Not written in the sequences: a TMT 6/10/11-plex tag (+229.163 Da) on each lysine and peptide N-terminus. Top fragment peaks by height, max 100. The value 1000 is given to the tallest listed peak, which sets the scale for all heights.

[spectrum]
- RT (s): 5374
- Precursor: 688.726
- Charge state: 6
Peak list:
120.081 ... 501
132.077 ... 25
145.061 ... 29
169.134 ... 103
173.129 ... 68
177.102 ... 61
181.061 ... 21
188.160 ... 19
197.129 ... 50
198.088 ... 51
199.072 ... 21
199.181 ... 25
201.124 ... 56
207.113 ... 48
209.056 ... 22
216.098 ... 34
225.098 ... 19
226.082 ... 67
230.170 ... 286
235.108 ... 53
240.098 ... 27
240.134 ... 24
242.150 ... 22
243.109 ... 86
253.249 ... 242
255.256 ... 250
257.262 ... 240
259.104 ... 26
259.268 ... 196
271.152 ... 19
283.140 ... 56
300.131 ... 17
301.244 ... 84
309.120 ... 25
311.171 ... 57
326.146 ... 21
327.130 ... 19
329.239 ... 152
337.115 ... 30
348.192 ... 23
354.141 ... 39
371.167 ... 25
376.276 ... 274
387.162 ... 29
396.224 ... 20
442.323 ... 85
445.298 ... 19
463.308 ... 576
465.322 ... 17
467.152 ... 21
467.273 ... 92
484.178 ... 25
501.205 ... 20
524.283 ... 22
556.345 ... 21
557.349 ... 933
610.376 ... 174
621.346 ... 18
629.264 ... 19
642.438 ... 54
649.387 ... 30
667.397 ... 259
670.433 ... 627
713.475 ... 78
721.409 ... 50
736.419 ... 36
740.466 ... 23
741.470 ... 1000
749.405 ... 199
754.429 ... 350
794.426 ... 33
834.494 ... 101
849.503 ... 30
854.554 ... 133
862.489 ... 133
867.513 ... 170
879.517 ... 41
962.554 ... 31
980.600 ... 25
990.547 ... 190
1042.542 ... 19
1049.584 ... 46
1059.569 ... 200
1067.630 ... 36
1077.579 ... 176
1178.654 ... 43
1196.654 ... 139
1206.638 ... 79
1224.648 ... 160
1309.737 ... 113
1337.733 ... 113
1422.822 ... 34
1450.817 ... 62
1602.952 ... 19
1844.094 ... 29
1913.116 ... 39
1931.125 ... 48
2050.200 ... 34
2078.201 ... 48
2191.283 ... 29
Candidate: VLDLAIPVNRPGQIQSFLLSGNQNQQSILSGFSK - 50%; alternatively VLDLAIPVNRPGQLQSFLLSGNQNQQSILSGFSK - 50%
Peak identities (top candidate): 120.081 [immonium F]; 145.061 [internal-SG]; 169.134 [internal-PV-CO]; 173.129 [internal-LS-CO]; 197.129 [internal-PV]; 198.088 [internal-QS-H2O]; 201.124 [internal-LS]; 207.113 [internal-SF-CO]; 216.098 [internal-QS]; 230.170 [cleaved tag]; 235.108 [internal-SF]; 242.150 [internal-QI]; 243.109 [internal-NQ]; 259.104 [internal-SGN]; 271.152 [internal-NR]; 283.140 [internal-PGQ]; 300.131 [internal-GNQ]; 301.244 [a1]; 311.171 [internal-PVN]; 329.239 [b1]; 348.192 [internal-SFL]; 371.167 [internal-QNQ]; 376.276 [y1]; 387.162 [internal-SGNQ]; 396.224 [internal-PGQI]; 442.323 [b2]; 445.298 [y2-H2O]; 463.308 [y2]; 467.273 [internal-PVNR]; 524.283 [internal-PGQIQ]; 557.349 [b3]; 610.376 [y3]; 621.346 [internal-PVNRPG]; 642.438 [a4]; 649.387 [y4-H2O]; 667.397 [y4]; 670.433 [b4]; 713.475 [a5]; 736.419 [y5-H2O]; 741.470 [b5]; 754.429 [y5]; 849.503 [y6-H2O]; 854.554 [b6]; 867.513 [y6]; 980.600 [y7]; 1059.569 [y27+++]; 1067.630 [y8]; 1178.654 [y9-NH3]; 1206.638 [y20++]; 1602.952 [b13]; 1844.094 [b15]; 1913.116 [b16-H2O]; 1931.125 [b16]; 2050.200 [a17]; 2078.201 [b17]; 2191.283 [b18]

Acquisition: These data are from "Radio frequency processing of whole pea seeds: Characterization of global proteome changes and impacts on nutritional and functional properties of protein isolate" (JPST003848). Source organism: Lathyrus oleraceus subsp. oleraceus. Experimental condition: material: seed protein isolate. Cleaved with trypsin. Analysis was carried out on Q Exactive.